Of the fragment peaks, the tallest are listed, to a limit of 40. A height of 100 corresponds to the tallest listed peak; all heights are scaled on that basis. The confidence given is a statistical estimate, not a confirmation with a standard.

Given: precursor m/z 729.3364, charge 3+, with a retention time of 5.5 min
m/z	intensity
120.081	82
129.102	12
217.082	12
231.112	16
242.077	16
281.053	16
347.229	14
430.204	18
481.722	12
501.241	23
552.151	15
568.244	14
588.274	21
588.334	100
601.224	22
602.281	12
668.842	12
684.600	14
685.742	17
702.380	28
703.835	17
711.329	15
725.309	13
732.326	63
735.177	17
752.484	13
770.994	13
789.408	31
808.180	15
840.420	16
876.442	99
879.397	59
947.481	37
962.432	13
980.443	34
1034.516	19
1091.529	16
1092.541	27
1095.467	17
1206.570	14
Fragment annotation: 347.23 y3, 588.33 y6, 702.38 y7, 789.41 y8, 876.44 y9, 947.48 y10, 1034.52 y11, 1091.53 y12, 1206.57 y13, 430.20 b4, 501.24 b5, 588.27 b6, 732.33 b8, 879.40 b9, 980.44 b10, 1095.47 b11, 129.10 y1-H2O, 962.43 b10-H2O, 481.72 b10-H2O++, 217.08 int TD, 120.08 F immonium
Best hit: SRADASSGFTDGSASSNPSGSLK
Probability: 99%
Next best: none found
Molecular formula: C87H140N28O38
Theoretical neutral mass: 2184.9883 Da
Precursor mass error: -0.4 ppm
Intensity explained: 71%
Cleavages seen: 14 of 22
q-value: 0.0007
Organism: Drosophila melanogaster
Neutral mass: 2184.987 Da

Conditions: Organism: Drosophila melanogaster. Conditions of this sample: material: cells. The protein sample was treated with trypsin for digestion. Fragmentation: HCD; instrument: Q Exactive HF.